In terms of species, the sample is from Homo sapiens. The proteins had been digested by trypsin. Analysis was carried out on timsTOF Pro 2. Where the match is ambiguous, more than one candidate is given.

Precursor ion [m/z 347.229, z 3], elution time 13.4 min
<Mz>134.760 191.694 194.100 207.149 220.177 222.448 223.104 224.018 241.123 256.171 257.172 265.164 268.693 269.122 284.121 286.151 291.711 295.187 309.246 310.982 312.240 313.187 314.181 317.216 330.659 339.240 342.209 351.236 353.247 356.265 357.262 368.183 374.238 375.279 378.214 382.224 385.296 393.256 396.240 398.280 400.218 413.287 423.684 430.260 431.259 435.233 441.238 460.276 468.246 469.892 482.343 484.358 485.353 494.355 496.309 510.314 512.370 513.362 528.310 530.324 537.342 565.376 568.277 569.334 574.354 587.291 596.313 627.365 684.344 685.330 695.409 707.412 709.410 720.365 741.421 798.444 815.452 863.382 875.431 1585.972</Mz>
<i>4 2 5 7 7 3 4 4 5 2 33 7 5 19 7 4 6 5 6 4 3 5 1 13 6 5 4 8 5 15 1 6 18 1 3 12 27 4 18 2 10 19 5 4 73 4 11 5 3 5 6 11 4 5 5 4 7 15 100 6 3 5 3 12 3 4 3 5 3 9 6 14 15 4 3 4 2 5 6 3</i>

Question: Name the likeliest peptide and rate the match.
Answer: KKGVVPGGGLK - very likely, 90%

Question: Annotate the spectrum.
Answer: b(4)++ at 207.149; internal-PGGG at 269.122; y(3) at 317.216; y(4) at 374.238; b(9)-NH3++ at 382.224; b(4) at 413.287; y(5) at 431.259; y(6) at 528.310; y(8)-NH3 at 709.410

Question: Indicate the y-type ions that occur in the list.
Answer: y3, y4, y5 and y6.

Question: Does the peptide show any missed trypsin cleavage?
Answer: n = 2; after K1 and K2.